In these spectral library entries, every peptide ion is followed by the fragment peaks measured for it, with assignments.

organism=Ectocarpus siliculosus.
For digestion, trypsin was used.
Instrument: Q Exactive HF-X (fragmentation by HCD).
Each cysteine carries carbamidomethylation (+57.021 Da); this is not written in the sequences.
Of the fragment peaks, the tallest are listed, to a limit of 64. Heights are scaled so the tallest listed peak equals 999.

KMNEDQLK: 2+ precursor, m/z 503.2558
70.066 : 33; 73.047 : 42; 84.045 : 30 immonium E-H2O; 84.081 : 472 immonium K-NH3; 86.097 : 82 immonium L/I; 91.058 : 56; 101.071 : 21 immonium Q; 101.108 : 47 a1
120.081 : 46; 129.103 : 637 y1-H2O; 130.087 : 100 y1-NH3; 131.082 : 24; 136.076 : 95; 147.113 : 182 y1; 149.045 : 263; 158.092 : 35
167.056 : 413; 167.117 : 26; 171.076 : 28; 175.119 : 125; 189.087 : 39; 215.121 : 47; 215.885 : 25; 217.081 : 33
221.085 : 46; 222.656 : 26; 239.095 : 132; 241.129 : 25; 244.093 : 47; 260.143 : 23 b2; 260.196 : 49 y2; 281.051 : 193
283.144 : 69; 299.062 : 999; 303.155 : 23; 311.138 : 44; 326.966 : 26; 341.017 : 33; 344.977 : 214; 345.976 : 26
359.029 : 173; 360.027 : 25; 370.243 : 23 y3-H2O; 371.228 : 38 y3-NH3; 388.257 : 44 y3; 394.722 : 68; 403.228 : 24; 415.037 : 353
459.231 : 74; 480.746 : 27; 485.244 : 37; 486.233 : 42; 487.177 : 25; 494.742 : 118 precursor-NH3^2+; 550.299 : 25; 604.300 : 28
618.248 : 52 b5; 632.325 : 25 y5; 635.273 : 24; 729.303 : 27; 746.369 : 153 y6; 747.359 : 38; 859.392 : 31 b7; 877.411 : 151 y7
Posterior probability: 99%

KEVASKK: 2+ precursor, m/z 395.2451
70.066 : 11; 84.082 : 839 immonium K-NH3; 85.066 : 15; 101.108 : 80 a1; 102.092 : 14; 110.072 : 26; 112.077 : 12; 112.088 : 14
129.103 : 999 y1-H2O; 129.126 : 11; 130.087 : 189 y1-NH3; 147.114 : 343 y1; 155.119 : 17; 171.113 : 14 internal VA; 175.120 : 43; 183.150 : 12
198.124 : 23 internal SK-H2O; 213.124 : 56; 216.135 : 135 internal SK; 222.125 : 18; 229.120 : 15 internal EV; 230.152 : 13 a2; 240.135 : 120 b2-H2O; 241.118 : 82 b2-NH3
249.092 : 20; 258.146 : 44 b2; 269.162 : 12 internal ASK-H2O; 275.209 : 48 y2; 287.174 : 38 internal ASK; 300.157 : 12 internal EVA; 302.282 : 16; 313.189 : 12 b6-H2O^2+
322.687 : 13 y6-NH3^2+; 329.190 : 18; 330.676 : 65; 331.200 : 75 y6^2+; 334.177 : 12; 338.172 : 11; 339.204 : 17 b3-H2O; 340.188 : 32 b3-NH3
357.215 : 39 b3; 362.242 : 59 y3; 368.724 : 20; 377.187 : 17; 377.732 : 54; 385.712 : 22; 386.195 : 16; 386.240 : 95 precursor-H2O^2+
386.734 : 407 precursor-NH3^2+; 387.190 : 15 internal EVAS; 411.225 : 19 b4-NH3; 415.266 : 14 y4-H2O; 428.252 : 30 b4; 433.279 : 86 y4; 480.247 : 12; 497.271 : 16 b5-H2O
498.261 : 15 b5-NH3; 514.335 : 17 y5-H2O; 515.281 : 31 b5; 532.348 : 219 y5; 626.357 : 13 b6-NH3; 643.383 : 67 b6; 644.376 : 29; 661.391 : 167 y6
Posterior probability: 99%

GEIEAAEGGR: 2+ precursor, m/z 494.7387
70.066 : 33; 72.082 : 105; 74.061 : 25; 83.086 : 144; 84.082 : 120; 86.097 : 317 immonium L/I; 100.113 : 134; 101.071 : 35
102.055 : 34 immonium E; 110.072 : 26; 116.107 : 32; 129.103 : 999; 130.087 : 45; 131.082 : 38; 136.076 : 37; 141.066 : 34
145.098 : 25; 147.113 : 122; 159.077 : 91 a2; 169.134 : 31; 171.150 : 44; 173.093 : 25; 173.129 : 60; 175.119 : 57 y1
187.072 : 138 b2; 197.130 : 24; 201.088 : 25; 201.124 : 83; 210.026 : 209; 212.139 : 35; 215.139 : 54; 215.245 : 34
218.114 : 41; 218.150 : 60; 230.150 : 194; 233.132 : 116; 235.083 : 208; 240.136 : 37; 243.135 : 67; 261.128 : 32
277.155 : 52; 289.161 : 65 y3; 294.182 : 415; 300.156 : 37 b3; 302.277 : 25; 329.220 : 41; 347.231 : 28; 395.231 : 107
418.205 : 69 y4; 445.239 : 39; 454.272 : 43; 476.290 : 53; 478.102 : 39; 489.242 : 102 y5; 542.367 : 64; 560.279 : 179 y6
670.357 : 25; 671.347 : 45; 689.323 : 186 y7; 702.382 : 41; 703.378 : 54; 728.432 : 61; 760.425 : 26; 802.404 : 45 y8
Posterior probability: 99%